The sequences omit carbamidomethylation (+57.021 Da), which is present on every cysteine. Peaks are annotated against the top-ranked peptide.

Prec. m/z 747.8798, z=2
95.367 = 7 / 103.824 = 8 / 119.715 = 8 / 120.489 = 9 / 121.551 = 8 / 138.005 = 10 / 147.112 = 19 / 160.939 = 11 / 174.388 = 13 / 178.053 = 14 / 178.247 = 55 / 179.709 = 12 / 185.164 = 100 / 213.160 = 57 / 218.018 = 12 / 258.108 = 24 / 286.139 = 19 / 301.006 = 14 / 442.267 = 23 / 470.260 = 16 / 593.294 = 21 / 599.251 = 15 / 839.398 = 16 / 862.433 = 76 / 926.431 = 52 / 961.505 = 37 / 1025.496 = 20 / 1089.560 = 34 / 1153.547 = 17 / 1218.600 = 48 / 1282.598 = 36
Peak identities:
147.112 y1
593.294 y5
839.398 y7
926.431 y8
1025.496 y9
1153.547 y11
1282.598 y12
213.160 b2
470.260 b5
862.433 y8-CH4SO
961.505 y9-CH4SO
1089.560 y11-CH4SO
1218.600 y12-CH4SO
185.164 a2
442.267 a5
258.108 internal EGA
286.139 internal VEG
Sequence: IVEGAVSM(ox)VDM(ox)ALK
Reliability: 0.99
Mods: oxidation on M8 and oxidation on M11; Chemical formula: C63H111N15O22S2; Calculated monoisotopic mass: 1493.7470 Da; Explained intensity: 76%; Bond coverage: 7 of 13; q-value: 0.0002; Precursor neutral mass: 1493.745 Da; Stretches of unproven order: I1-V2, G4-A5, M8-V9, D10-L13

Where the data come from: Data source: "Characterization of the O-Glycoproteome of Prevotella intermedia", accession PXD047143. Sampled organism(s): Prevotella intermedia ATCC 25611 = DSM 20706. Recorded for this sample: strain: ATCC 25611. Peptides were produced with trypsin as the protease. Measurements were performed with Orbitrap Fusion Lumos as the instrument.